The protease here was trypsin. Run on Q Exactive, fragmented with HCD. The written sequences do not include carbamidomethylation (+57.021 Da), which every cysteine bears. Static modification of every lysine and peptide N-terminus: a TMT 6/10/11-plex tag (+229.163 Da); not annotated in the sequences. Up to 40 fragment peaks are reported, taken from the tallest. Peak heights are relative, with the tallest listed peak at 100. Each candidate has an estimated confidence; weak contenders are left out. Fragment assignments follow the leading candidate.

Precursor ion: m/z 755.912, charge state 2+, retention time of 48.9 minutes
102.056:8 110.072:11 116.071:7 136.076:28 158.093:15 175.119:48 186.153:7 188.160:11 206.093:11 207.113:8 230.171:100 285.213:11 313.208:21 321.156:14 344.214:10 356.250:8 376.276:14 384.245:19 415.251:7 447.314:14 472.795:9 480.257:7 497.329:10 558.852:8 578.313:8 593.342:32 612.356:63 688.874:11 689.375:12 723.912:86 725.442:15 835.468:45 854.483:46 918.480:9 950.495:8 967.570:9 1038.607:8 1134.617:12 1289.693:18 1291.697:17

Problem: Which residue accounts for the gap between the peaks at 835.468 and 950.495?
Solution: Delta = 115.027; match: aspartate (D) (residue mass 115.027).

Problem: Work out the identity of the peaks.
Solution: 175.119 is y1; 480.257 is y4; 593.342 is y5; 835.468 is y7; 950.495 is y8; 1134.617 is y10; 918.480 is b6; 158.093 is y1-NH3; 321.156 is y2-NH3; 384.245 is b2-CH4SO; 497.329 is b3-CH4SO; 612.356 is b4-CH4SO; 725.442 is b5-CH4SO; 854.483 is b6-CH4SO; 967.570 is b7-CH4SO; 1038.607 is b8-CH4SO; 723.912 is p-CH4SO(2+); 102.056 is Imm-E; 136.076 is Imm-Y; 230.171 is whole tag

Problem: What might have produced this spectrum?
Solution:
1) M[Oxidation]ALDIEIAAYR (prob. 99%)

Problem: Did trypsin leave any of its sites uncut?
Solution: Zero.

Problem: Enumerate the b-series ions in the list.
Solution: b6.

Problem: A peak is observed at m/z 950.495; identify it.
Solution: The annotation at m/z 950.495 is y8, which stands for the last 8 residues (DIEIAAYR), charge 1+.

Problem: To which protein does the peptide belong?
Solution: Alpha-internexin (Ina, P46660), residues 387 to 397; it is shared, with other genes numbering 3.